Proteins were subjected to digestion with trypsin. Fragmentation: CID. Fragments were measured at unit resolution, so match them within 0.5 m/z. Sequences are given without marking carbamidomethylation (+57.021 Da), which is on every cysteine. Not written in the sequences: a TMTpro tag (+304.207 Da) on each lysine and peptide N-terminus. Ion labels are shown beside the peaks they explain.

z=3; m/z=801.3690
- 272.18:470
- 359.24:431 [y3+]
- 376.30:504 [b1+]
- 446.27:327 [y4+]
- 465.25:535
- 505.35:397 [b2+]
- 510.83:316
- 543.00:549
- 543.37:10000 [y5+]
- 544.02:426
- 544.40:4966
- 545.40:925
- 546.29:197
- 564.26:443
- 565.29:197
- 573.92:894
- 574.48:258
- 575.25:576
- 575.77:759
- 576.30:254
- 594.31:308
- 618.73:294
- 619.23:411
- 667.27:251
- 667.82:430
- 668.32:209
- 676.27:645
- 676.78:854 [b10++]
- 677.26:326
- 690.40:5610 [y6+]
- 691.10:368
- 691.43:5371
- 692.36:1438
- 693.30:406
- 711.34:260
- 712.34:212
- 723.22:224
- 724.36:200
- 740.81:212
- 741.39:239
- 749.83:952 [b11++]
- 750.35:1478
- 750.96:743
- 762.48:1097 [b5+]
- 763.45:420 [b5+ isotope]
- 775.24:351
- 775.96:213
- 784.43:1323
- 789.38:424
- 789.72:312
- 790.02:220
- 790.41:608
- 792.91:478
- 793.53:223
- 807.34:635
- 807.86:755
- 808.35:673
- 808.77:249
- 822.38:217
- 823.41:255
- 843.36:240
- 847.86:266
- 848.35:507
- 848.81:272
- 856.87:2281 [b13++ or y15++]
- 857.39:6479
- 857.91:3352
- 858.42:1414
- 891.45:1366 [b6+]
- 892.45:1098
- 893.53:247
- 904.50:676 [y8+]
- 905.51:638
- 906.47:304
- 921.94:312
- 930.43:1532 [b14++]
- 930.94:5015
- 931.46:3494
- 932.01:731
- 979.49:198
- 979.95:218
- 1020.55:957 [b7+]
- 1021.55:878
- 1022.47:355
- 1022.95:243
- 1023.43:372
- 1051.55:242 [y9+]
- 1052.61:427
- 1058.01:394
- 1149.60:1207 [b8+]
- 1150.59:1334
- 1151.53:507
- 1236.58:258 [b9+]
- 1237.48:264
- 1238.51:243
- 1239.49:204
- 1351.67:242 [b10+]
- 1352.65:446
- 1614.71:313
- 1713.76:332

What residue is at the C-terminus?
That is arginine (R).

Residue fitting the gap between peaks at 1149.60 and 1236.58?
The spacing comes out at 86.98. That corresponds to serine (S), residue mass 87.03.

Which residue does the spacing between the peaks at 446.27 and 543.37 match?
The peaks are 97.10 apart, matching proline (P) with residue mass 97.05.

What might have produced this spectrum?
AEGEAEEESDFDVFPSSPR
Chance of being right: 0.99

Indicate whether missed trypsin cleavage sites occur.
No missed cleavages.

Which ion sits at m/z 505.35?
Ion b2+ is the peak at m/z 505.35: the first 2 residues (AE), charge 1+.

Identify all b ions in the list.
b1, b2, b5, b6, b7, b8, b9, b10, b11 and b14.